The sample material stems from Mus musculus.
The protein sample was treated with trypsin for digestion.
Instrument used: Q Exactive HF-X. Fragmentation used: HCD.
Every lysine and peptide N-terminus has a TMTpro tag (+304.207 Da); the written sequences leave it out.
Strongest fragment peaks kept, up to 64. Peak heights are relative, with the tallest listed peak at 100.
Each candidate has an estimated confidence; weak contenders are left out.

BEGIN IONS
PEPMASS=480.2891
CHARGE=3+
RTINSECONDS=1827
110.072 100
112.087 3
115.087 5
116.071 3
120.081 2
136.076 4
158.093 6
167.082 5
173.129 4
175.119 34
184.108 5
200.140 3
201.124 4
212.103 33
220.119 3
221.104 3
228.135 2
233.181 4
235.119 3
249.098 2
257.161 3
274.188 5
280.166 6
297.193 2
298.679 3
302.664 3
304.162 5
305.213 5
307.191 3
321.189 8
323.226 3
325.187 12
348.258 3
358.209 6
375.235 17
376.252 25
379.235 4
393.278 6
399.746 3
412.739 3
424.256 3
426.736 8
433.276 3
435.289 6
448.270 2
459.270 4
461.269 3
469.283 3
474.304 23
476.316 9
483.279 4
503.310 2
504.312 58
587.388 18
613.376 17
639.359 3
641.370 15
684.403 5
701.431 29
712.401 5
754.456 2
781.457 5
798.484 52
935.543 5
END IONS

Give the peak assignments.
175.119 (y1 +R), 274.188 (y2 +V), 375.235 (y3 +T), 474.304 (y4 +V), 587.388 (y5 +I), 701.431 (y6 +N), 798.484 (y7 +P), 399.746 (y7²⁺), 935.543 (y8 +H), 376.252 (b1 +A), 504.312 (b2 +Q), 641.370 (b3 +H), 321.189 (b3²⁺), 426.736 (b5²⁺ +PN), 483.279 (b6²⁺ +I), 158.093 (y1-NH3), 257.161 (y2-NH3), 358.209 (y3-NH3), 684.403 (y6-NH3), 781.457 (y7-NH3), 459.270 (y8-H2O²⁺), 348.258 (a1), 476.316 (a2), 613.376 (a3), 173.129 (internal VT-CO), 184.108 (internal PN-CO), 200.140 (internal NI-CO), 201.124 (internal VT), 212.103 (internal PN), 228.135 (internal NI), 235.119 (internal HP), 325.187 (internal PNI), 424.256 (internal PNIV), 110.072 (H immonium), 112.087 (R-NH3 immonium), 305.213 (tag ion)

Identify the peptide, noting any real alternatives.
AQHPNIVTVR
Reliability: confident
Next best: none